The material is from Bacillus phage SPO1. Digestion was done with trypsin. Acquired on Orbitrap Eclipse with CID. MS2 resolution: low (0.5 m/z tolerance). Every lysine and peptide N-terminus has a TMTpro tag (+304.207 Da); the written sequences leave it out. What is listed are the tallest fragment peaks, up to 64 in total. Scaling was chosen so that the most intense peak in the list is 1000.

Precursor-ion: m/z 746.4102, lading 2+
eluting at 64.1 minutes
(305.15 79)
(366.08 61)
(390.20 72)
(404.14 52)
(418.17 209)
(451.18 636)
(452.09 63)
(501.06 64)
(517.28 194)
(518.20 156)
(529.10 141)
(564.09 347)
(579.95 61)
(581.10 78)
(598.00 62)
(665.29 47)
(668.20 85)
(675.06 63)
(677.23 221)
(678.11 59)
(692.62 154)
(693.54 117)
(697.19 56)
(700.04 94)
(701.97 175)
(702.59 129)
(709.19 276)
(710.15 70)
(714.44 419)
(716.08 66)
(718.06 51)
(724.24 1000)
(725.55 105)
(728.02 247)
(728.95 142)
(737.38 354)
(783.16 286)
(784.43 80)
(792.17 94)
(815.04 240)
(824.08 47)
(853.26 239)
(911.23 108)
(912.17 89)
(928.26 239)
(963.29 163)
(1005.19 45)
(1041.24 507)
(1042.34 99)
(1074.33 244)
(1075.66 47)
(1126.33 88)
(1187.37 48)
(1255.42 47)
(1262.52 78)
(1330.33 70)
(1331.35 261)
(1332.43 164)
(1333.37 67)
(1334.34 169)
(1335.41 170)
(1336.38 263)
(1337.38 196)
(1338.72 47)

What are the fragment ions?
| m/z | ion |
|---|---|
| 451.18 | y1 |
| 709.19 | y3 |
| 911.23 | y5 |
| 1074.33 | y6 |
| 418.17 | b1 |
| 581.10 | b2 |
| 668.20 | b3 |
| 783.16 | b4 |
| 1041.24 | b6 |
| 390.20 | a1 |
| 737.38 | p-H2O(2+) |
| 452.09 | y1 iso1 |
| 710.15 | y3 iso1 |
| 1042.34 | b6 iso1 |

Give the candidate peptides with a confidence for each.
IYSDEEK
Est. probability: 99%

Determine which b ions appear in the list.
b1, b2, b3, b4 and b6.